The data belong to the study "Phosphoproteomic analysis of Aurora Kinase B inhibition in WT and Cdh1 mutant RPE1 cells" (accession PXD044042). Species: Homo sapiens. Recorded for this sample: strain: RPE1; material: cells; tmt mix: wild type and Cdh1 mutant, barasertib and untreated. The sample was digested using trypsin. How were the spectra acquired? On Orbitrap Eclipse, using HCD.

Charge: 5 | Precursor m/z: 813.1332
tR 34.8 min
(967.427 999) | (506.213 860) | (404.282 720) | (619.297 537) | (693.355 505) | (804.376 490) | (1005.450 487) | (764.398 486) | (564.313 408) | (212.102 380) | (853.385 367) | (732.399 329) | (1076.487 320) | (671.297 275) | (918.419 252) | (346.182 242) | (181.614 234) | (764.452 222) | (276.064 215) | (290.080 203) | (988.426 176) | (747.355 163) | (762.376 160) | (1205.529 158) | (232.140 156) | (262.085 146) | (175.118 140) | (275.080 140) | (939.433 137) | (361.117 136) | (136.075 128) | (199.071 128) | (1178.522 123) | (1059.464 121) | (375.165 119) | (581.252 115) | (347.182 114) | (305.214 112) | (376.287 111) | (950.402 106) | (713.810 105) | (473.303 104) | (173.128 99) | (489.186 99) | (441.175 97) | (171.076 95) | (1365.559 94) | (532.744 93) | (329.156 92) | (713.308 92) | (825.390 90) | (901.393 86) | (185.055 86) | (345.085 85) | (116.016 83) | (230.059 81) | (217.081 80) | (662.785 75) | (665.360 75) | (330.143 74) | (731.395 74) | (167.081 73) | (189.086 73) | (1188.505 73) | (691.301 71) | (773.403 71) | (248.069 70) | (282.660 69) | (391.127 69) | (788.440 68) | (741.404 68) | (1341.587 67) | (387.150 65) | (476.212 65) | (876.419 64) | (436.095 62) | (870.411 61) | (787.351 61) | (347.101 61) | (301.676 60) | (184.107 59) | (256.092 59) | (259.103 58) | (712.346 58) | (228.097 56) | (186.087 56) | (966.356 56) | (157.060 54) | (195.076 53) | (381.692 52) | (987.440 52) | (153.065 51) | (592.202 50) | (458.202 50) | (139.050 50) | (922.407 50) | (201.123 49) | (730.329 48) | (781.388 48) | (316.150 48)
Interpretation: [TMTpro]-VC[Carbamidomethyl]EC[Carbamidomethyl]NPNYTGSAC[Carbamidomethyl]DC[Carbamidomethyl]SLDTSTC[Carbamidomethyl]EASNGQIC[Carbamidomethyl]NGR
Confidence: very strong, 99%
PTMs: a TMTpro tag on the N-terminus, carbamidomethylation on C2, carbamidomethylation on C4, carbamidomethylation on C13, carbamidomethylation on C15, carbamidomethylation on C22 and carbamidomethylation on C30
Elemental formula: C150[13C]7H250N48[15N]2O64S6
Precursor error: -1.2 ppm
Share of listed intensity explained: 72%
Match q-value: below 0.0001
Protein: Integrin beta-1 (ITGB1, P05556)
Protein positions: 578-610
Peak labels: 136.075 imm. Y; 171.076 int TS-18; 173.128 int SL-28; 175.118 y1; 184.107 int NP-28; 186.087 int GQ; 189.086 int TS; 199.071 int DT-18; 201.123 int SL; 212.102 int NP; 217.081 int DT; 230.059 int C[Carbamidomethyl]S-18; 232.140 y2; 248.069 int C[Carbamidomethyl]S; 259.103 int SNG; 262.085 int TC[Carbamidomethyl]; 275.080 int C[Carbamidomethyl]N; 276.064 int C[Carbamidomethyl]D; 290.080 int C[Carbamidomethyl]E; 305.214 whole tag; 316.150 int SLD; 329.156 y3-17; 346.182 y3; 347.101 int AC[Carbamidomethyl]D; 361.117 int C[Carbamidomethyl]EA; 375.165 int PNY; 376.287 a1; 391.127 int TC[Carbamidomethyl]E; 404.282 b1; 436.095 int C[Carbamidomethyl]DC[Carbamidomethyl]; 476.212 int PNYT; 489.186 y4-17; 506.213 y4; 564.313 b2; 619.297 y5; 665.360 a3; 693.355 b3; 730.329 y6-17; 747.355 y6; 787.351 y7-17; 804.376 y7; 825.390 a4; 853.385 b4; 901.393 y8-17; 918.419 y8; 939.433 a5; 950.402 b5-17; 967.427 b5; 987.440 y9-18; 988.426 y9-17; 1005.450 y9; 1059.464 y10-17; 1076.487 y10; 1178.522 b7; 1188.505 y11-17; 1205.529 y11; 1341.587 b8; 1365.559 y12